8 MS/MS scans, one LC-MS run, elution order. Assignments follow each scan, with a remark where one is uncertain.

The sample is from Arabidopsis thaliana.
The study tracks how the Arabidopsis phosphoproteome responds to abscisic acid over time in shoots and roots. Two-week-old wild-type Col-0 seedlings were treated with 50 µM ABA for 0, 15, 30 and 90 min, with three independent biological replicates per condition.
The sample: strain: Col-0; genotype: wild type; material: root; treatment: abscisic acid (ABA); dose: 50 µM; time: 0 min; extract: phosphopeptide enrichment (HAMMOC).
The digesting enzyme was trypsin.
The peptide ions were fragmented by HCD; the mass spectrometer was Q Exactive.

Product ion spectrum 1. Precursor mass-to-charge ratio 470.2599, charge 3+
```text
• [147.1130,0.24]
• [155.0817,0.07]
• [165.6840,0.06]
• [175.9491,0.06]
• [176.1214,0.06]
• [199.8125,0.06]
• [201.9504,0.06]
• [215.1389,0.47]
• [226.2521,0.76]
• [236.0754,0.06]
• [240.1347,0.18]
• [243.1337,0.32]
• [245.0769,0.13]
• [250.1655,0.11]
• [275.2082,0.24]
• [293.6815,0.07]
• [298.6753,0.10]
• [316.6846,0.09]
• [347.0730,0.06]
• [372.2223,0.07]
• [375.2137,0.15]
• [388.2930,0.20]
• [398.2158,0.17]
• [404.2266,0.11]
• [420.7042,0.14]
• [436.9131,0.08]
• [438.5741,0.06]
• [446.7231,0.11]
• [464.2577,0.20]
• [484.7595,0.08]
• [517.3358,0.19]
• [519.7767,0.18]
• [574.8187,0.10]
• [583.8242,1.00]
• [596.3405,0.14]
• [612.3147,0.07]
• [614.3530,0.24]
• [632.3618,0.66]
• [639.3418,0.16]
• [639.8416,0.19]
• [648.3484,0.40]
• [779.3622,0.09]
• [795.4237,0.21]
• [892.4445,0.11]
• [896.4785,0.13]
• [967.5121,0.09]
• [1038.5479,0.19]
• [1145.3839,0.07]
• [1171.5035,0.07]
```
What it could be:
* LEKAATYDEIKK	near certain, 99%
Cleavages seen: 11 of 11; Order not shown by the fragments: none
Fragment matches: {"147.1130": "y1", "275.2082": "y2", "388.2930": "y3", "517.3358": "y4", "632.3618": "y5", "316.6846": "y5++", "795.4237": "y6", "398.2158": "y6++", "896.4785": "y7", "967.5121": "y8", "1038.5479": "y9", "519.7767": "y9++", "583.8242": "y10++", "648.3484": "y11++", "243.1337": "b2", "614.3530": "b6", "892.4445": "b8", "446.7231": "b8++", "250.1655": "y4-H2O++", "574.8187": "y10-H2O++", "639.3418": "y11-H2O++", "596.3405": "b6-H2O", "298.6753": "b6-H2O++", "215.1389": "a2", "464.2577": "precursor-H2O+++", "245.0769": "int DE", "372.2223": "int KAAT", "639.8416": "y11-H2O++ M+1"}

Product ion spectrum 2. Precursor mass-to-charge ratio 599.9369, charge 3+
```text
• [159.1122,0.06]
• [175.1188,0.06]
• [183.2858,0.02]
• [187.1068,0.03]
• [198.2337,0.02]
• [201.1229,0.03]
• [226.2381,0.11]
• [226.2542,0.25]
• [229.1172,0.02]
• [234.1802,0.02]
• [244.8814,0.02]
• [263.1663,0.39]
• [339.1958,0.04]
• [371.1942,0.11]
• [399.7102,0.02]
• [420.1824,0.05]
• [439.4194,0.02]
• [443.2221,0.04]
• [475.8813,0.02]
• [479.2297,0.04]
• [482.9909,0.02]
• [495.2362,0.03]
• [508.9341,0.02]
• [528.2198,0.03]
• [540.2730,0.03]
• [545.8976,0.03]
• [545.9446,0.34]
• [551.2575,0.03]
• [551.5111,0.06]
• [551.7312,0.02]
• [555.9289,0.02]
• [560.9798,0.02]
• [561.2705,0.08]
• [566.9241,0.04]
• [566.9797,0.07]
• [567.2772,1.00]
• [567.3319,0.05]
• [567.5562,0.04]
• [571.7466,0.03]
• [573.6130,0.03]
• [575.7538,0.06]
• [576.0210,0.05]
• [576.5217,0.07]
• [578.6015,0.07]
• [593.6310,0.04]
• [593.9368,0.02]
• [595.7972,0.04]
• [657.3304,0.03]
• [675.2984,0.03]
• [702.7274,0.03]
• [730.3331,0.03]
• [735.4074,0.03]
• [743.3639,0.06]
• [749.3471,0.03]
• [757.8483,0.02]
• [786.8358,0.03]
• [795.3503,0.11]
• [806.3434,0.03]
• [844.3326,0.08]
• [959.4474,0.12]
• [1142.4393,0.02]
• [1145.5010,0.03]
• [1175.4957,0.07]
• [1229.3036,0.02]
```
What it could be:
* SVADRVDTDM[+15.9949]S[+79.9663]PPRR	very likely, 90%
Cleavages seen: 5 of 14; Order not shown by the fragments: S1-V2, A3-D7, T8-D9, M10-S11, P12-R14
Fragment matches: {"175.1188": "y1", "263.1663": "y4++", "420.1824": "y6++", "528.2198": "y8++", "806.3434": "y13++", "187.1068": "b2", "743.3639": "b7", "959.4474": "b9", "675.2984": "y5-NH3", "371.1942": "y6-H3PO4++", "479.2297": "y8-H3PO4++", "1175.4957": "b11-H3PO4", "159.1122": "a2", "567.2772": "precursor-H3PO4+++", "578.6015": "precursor-CH4SO+++", "593.9368": "precursor-H2O+++"}

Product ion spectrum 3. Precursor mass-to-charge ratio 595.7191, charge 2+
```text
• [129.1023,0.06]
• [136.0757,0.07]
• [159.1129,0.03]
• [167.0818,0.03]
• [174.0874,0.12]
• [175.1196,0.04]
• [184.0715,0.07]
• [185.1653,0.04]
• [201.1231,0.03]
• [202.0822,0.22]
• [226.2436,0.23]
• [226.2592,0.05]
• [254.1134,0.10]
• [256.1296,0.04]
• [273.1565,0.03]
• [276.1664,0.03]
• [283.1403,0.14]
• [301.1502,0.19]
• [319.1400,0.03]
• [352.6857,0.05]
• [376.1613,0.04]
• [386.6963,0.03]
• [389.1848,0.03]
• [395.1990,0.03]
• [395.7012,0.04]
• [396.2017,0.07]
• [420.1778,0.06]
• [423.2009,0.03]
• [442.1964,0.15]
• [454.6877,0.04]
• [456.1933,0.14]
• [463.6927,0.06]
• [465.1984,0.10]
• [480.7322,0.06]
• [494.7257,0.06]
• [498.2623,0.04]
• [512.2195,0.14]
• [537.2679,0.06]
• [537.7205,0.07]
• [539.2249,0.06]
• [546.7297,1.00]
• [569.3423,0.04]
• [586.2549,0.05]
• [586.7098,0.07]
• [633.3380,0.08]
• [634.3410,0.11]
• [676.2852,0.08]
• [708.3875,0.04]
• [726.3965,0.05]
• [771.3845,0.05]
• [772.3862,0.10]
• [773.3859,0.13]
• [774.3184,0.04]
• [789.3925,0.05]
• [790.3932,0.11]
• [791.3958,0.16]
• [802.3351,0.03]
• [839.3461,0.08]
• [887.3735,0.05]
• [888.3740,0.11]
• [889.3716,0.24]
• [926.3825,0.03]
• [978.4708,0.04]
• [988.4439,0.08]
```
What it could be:
* S[+79.9663]PSYHYGHY	near certain, 99%
Cleavages seen: 7 of 8; Order not shown by the fragments: H8-Y9
Fragment matches: {"319.1400": "y2", "376.1613": "y3", "539.2249": "y4", "676.2852": "y5", "839.3461": "y6", "420.1778": "y6++", "926.3825": "y7", "463.6927": "y7++", "512.2195": "y8++", "454.6877": "y7-H2O++", "167.0818": "b2-H3PO4", "254.1134": "b3-H3PO4", "774.3184": "b7-H3PO4", "456.1933": "b8-H3PO4++", "546.7297": "precursor-H3PO4++", "586.7098": "precursor-H2O++", "136.0757": "imm Y"}

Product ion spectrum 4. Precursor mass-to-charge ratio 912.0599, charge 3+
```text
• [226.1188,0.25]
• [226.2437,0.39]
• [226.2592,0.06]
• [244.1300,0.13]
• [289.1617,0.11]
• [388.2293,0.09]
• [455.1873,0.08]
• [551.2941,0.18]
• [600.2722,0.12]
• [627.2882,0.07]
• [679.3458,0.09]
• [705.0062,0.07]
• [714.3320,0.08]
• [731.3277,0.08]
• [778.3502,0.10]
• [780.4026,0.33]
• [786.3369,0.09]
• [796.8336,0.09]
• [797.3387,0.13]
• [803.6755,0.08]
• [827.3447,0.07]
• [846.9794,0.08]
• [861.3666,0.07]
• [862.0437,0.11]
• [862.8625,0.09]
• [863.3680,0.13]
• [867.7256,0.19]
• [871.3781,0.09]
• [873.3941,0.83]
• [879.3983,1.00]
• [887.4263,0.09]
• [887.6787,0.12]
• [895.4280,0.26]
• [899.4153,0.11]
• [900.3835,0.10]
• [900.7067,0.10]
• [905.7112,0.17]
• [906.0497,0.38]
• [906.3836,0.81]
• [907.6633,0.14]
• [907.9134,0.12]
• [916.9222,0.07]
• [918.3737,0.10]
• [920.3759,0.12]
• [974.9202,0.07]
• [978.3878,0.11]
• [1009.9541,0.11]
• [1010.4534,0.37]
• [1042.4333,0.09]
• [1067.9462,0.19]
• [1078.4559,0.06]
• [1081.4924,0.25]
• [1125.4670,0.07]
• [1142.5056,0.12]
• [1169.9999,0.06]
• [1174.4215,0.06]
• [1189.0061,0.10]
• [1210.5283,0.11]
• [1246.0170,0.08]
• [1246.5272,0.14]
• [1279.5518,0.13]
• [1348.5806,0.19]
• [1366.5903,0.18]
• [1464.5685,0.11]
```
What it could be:
* DKNNQGELNEKSS[+79.9663]EADDTQYVNR	likely, 75%
* DKNNQGELNEKS[+79.9663]SEADDTQYVNR	long shot, 20%
The fragments leave the site open.
Fragment matches, assuming the first: {"289.1617": "y2", "388.2293": "y3", "551.2941": "y4", "679.3458": "y5", "780.4026": "y6", "895.4280": "y7", "1010.4534": "y8", "1081.4924": "y9", "1210.5283": "y10", "1464.5685": "y12", "796.8336": "y13++", "861.3666": "y14++", "918.3737": "y15++", "974.9202": "y16++", "1067.9462": "y18++", "1189.0061": "y20++", "1246.0170": "y21++", "244.1300": "b2", "600.2722": "b5", "786.3369": "b7", "899.4153": "b8", "1142.5056": "b10", "827.3447": "b14++", "862.8625": "b15++", "920.3759": "b16++", "1279.5518": "y11-H3PO4", "1366.5903": "y12-H3PO4", "226.1188": "b2-H2O", "455.1873": "b4-NH3", "1125.4670": "b10-NH3", "627.2882": "b11-NH3++", "778.3502": "b14-H3PO4++", "871.3781": "b16-H3PO4++", "879.3983": "precursor-H3PO4+++", "906.0497": "precursor-H2O+++", "906.3836": "precursor-NH3+++", "797.3387": "y13++ M+1", "863.3680": "b15++ M+1", "1246.5272": "y21++ M+1"}

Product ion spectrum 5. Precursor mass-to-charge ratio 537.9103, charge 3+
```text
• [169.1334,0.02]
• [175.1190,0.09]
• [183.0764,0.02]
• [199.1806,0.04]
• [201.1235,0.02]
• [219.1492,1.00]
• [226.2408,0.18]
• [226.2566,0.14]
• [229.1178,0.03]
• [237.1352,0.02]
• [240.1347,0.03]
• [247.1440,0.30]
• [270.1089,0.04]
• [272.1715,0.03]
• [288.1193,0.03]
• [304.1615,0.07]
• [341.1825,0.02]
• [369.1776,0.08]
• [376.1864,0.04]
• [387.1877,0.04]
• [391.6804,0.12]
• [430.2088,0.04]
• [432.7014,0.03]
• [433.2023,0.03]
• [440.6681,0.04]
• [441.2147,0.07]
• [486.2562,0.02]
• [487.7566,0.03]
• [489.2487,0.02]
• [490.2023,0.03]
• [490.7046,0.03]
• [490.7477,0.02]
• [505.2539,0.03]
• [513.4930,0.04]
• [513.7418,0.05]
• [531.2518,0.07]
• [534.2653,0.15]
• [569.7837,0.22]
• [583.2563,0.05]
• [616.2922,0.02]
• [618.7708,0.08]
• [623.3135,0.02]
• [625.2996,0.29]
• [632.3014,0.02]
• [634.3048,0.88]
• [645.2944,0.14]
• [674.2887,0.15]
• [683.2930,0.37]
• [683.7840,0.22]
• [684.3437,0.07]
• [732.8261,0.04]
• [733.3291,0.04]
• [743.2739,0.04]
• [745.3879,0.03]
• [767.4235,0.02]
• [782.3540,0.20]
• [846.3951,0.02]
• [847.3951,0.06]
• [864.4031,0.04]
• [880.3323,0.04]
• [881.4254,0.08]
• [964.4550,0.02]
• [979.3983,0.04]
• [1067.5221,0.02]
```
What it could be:
* FVEASVVHNTGS[+79.9663]ER	likely, 70%
* FVEASVVHNT[+79.9663]GSER	long shot, 25%
The fragments leave the site open.
Protein's organism: Arabidopsis thaliana
Fragment matches, assuming the first: {"175.1190": "y1", "304.1615": "y2", "743.2739": "y6", "880.3323": "y7", "440.6681": "y7++", "979.3983": "y8", "490.2023": "y8++", "583.2563": "y10++", "618.7708": "y11++", "683.2930": "y12++", "732.8261": "y13++", "247.1440": "b2", "376.1864": "b3", "430.2088": "y4-H3PO4", "531.2518": "y5-H3PO4", "645.2944": "y6-H3PO4", "782.3540": "y7-H3PO4", "391.6804": "y7-H3PO4++", "881.4254": "y8-H3PO4", "441.2147": "y8-H3PO4++", "490.7477": "y9-H3PO4++", "569.7837": "y11-H3PO4++", "634.3048": "y12-H3PO4++", "674.2887": "y12-H2O++", "1067.5221": "b10-NH3", "219.1492": "a2", "505.2539": "precursor-H3PO4+++", "201.1235": "int VE-CO", "229.1178": "int VE", "237.1352": "int VH", "270.1089": "int EAS-H2O", "288.1193": "int EAS", "387.1877": "int VEAS", "490.7046": "y8++ M+1", "733.3291": "y13++ M+1"}

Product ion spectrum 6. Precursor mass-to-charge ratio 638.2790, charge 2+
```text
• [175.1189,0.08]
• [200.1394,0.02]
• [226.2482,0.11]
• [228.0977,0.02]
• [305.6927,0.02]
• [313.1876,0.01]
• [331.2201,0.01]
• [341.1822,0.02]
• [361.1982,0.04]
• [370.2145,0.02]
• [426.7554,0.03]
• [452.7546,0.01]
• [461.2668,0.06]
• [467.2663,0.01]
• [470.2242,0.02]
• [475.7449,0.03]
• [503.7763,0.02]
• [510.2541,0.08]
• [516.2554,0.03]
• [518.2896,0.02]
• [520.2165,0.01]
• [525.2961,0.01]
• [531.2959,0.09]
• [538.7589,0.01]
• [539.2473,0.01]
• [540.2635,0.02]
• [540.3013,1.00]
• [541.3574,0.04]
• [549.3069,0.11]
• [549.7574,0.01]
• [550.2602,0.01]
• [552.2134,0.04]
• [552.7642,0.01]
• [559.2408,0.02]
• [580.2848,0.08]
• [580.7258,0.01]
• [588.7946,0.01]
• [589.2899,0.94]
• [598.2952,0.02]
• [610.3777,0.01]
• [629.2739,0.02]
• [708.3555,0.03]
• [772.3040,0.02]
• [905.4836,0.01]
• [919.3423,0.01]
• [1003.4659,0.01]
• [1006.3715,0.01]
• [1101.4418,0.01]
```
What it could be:
* TGS[+79.9663]LES[+79.9663]PLRR	near certain, 99%
Cleavages seen: 6 of 9; Order not shown by the fragments: T1-G2, L4-E5, P7-L8
Fragment matches: {"175.1189": "y1", "331.2201": "y2", "541.3574": "y4", "708.3555": "y5", "475.7449": "y7++", "559.2408": "y8++", "1101.4418": "b9", "610.3777": "y5-H3PO4", "305.6927": "y5-H3PO4++", "370.2145": "y6-H3PO4++", "426.7554": "y7-H3PO4++", "510.2541": "y8-H3PO4++", "228.0977": "b3-H3PO4", "341.1822": "b4-H3PO4", "470.2242": "b5-H3PO4", "1003.4659": "b9-H3PO4", "589.2899": "precursor-H3PO4++", "629.2739": "precursor-H2O++"}

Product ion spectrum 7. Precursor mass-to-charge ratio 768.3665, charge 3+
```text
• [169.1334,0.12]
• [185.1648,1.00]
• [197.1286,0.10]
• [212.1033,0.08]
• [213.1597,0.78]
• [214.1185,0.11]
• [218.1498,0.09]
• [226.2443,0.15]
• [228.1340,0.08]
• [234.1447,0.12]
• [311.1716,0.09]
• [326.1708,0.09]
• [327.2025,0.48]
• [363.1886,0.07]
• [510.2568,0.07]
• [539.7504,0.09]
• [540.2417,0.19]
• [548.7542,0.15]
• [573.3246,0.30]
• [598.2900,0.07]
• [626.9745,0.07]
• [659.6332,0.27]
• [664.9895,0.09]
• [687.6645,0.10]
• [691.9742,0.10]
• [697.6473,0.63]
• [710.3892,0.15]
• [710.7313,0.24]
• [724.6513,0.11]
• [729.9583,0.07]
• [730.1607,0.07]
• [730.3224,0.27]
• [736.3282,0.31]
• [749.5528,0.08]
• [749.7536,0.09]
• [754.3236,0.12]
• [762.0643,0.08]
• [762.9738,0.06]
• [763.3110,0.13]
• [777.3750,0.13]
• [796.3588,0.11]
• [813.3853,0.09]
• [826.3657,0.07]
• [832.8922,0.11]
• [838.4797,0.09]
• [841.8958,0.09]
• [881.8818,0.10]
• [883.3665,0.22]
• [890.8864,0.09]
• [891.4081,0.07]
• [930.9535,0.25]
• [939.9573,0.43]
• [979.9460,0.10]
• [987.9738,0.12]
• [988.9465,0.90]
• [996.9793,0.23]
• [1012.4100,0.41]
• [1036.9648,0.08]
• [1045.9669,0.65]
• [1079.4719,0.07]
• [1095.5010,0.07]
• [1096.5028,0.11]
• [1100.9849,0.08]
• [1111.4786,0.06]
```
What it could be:
* IVNPVESSDVET[+79.9663]DKHPIESK	toss-up, 50%
* IVNPVES[+79.9663]SDVETDKHPIESK	long shot, 30%
* IVNPVESS[+79.9663]DVETDKHPIESK	long shot, 20%
The fragments leave the site open.
Fragment matches, assuming the first: {"234.1447": "y2", "363.1886": "y3", "573.3246": "y5", "710.3892": "y6", "838.4797": "y7", "826.3657": "y14++", "890.8864": "y15++", "988.9465": "y17++", "659.6332": "y17+++", "1045.9669": "y18++", "697.6473": "y18+++", "1095.5010": "y19++", "213.1597": "b2", "327.2025": "b3", "730.3224": "y12-H2O++", "777.3750": "y14-H3PO4++", "841.8958": "y15-H3PO4++", "881.8818": "y15-H2O++", "939.9573": "y17-H3PO4++", "979.9460": "y17-H2O++", "996.9793": "y18-H3PO4++", "1036.9648": "y18-H2O++", "185.1648": "a2", "169.1334": "int PV-CO", "197.1286": "int PV", "212.1033": "int NP", "214.1185": "int VN", "311.1716": "int VNP", "326.1708": "int PVE"}

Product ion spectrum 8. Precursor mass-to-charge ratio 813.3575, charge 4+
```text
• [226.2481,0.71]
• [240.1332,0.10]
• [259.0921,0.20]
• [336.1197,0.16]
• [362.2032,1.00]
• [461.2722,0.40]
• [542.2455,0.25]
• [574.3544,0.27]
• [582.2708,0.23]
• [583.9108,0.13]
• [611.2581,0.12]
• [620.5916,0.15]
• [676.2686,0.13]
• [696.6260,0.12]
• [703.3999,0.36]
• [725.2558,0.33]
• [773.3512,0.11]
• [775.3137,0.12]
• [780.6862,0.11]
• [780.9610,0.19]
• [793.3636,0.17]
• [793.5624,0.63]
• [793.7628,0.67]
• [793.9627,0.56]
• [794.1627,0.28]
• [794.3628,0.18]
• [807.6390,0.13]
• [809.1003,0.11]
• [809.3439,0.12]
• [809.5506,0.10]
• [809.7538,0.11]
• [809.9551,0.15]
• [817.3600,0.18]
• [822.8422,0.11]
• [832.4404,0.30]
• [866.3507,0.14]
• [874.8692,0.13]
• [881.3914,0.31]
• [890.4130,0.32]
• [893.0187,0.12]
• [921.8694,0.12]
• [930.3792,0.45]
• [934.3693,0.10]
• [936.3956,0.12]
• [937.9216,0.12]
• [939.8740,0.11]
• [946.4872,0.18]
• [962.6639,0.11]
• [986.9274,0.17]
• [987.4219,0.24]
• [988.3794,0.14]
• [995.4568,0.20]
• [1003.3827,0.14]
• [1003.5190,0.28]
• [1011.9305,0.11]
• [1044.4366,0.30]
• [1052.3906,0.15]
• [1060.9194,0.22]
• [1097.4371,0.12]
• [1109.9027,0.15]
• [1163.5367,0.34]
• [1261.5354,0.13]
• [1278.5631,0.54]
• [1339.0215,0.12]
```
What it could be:
* SEGQTLS[+79.9663]PHREEGENQLDC[+57.0215]GNEELVSQK	likely, 65%
* SEGQT[+79.9663]LSPHREEGENQLDC[+57.0215]GNEELVSQK	long shot, 15%
* S[+79.9663]EGQTLSPHREEGENQLDC[+57.0215]GNEELVSQK	long shot, 5%
The fragments leave the site open.
Protein's organism: Arabidopsis thaliana
Fragment matches, assuming the first: {"362.2032": "y3", "461.2722": "y4", "574.3544": "y5", "703.3999": "y6", "832.4404": "y7", "946.4872": "y8", "1163.5367": "y10", "582.2708": "y10++", "1278.5631": "y11", "866.3507": "b15++", "930.3792": "b16++", "620.5916": "b16+++", "986.9274": "b17++", "1044.4366": "b18++", "696.6260": "b18+++", "1339.0215": "b23++", "893.0187": "b23+++", "1261.5354": "y11-NH3", "817.3600": "b15-H3PO4++", "881.3914": "b16-H3PO4++", "921.8694": "b16-NH3++", "995.4568": "b18-H3PO4++", "809.1003": "precursor-NH3++++", "259.0921": "int EE", "809.3439": "precursor-NH3++++ M+1", "987.4219": "b17++ M+1"}